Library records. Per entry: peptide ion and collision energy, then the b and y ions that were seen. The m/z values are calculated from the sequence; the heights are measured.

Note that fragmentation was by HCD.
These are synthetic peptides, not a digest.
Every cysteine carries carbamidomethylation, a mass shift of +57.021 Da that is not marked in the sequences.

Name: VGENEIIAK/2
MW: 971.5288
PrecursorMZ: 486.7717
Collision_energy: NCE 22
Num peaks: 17
147.113 11 y(1)
157.097 25 b(2)
218.150 23 y(2)
286.140 10 b(3)
331.234 13 y(3)
400.183 3 b(4)
408.727 8 y(7)++
437.237 6 y(8)++
444.318 9 y(4)
529.225 3 b(5)
573.361 8 y(5)
642.309 5 b(6)
687.404 28 y(6)
755.393 6 b(7)
816.446 32 y(7)
826.430 3 b(8)
873.468 100 y(8)

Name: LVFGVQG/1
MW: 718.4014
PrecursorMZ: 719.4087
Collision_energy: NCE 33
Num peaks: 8
204.098 93 y(2)
213.160 63 b(2)
303.166 24 y(3)
360.188 8 y(4)
360.228 9 b(3)
417.250 100 b(4)
507.256 22 y(5)
516.318 20 b(5)

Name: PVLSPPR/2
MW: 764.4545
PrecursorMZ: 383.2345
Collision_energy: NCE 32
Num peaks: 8
175.119 10 y(1)
197.128 32 b(2)
272.172 4 y(2)
310.213 2 b(3)
369.224 22 y(3)
456.257 40 y(4)
569.341 100 y(5)
668.409 38 y(6)

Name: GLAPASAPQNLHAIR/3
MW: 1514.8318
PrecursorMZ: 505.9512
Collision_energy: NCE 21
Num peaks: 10
171.113 23 b(2)
242.150 20 b(3)
426.246 32 y(7)++
474.772 9 y(8)++
510.291 5 y(9)++
553.807 14 y(10)++
589.325 11 y(11)++
637.852 100 y(12)++
673.370 18 y(13)++
948.537 2 y(8)